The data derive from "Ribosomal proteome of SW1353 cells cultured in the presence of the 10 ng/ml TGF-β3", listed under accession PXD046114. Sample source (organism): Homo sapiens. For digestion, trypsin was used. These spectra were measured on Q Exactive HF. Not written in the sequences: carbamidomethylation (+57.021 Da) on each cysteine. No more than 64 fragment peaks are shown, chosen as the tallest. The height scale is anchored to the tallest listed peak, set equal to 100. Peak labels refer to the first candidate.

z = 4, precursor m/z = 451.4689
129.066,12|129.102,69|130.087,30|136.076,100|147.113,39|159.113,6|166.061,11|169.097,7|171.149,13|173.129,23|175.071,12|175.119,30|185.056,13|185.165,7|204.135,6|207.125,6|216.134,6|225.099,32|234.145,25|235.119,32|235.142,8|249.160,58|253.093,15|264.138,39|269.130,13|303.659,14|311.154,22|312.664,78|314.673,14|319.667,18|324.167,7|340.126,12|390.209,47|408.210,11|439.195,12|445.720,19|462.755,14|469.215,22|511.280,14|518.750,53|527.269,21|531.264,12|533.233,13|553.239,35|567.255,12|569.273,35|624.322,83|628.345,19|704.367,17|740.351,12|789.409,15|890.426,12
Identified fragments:
147.11,y1
234.15,y2
408.21,y4
269.13,y5 2+
469.22,y8 2+
518.75,y9 2+
569.27,y10 2+
740.35,y13 2+
324.17,b3
439.20,b4
553.24,b5
129.10,y1-H2O
130.09,y1-NH3
216.13,y2-H2O
169.10,b2-H2O
159.11,a2
340.13,int. SHD
Peptide call: VSHDNLTVERDESSSK [0.99]
PTMs: none
Error: +1.3 ppm
Intensity explained: 31%
Cleavages seen: 10 of 15
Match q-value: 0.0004
Species: Homo sapiens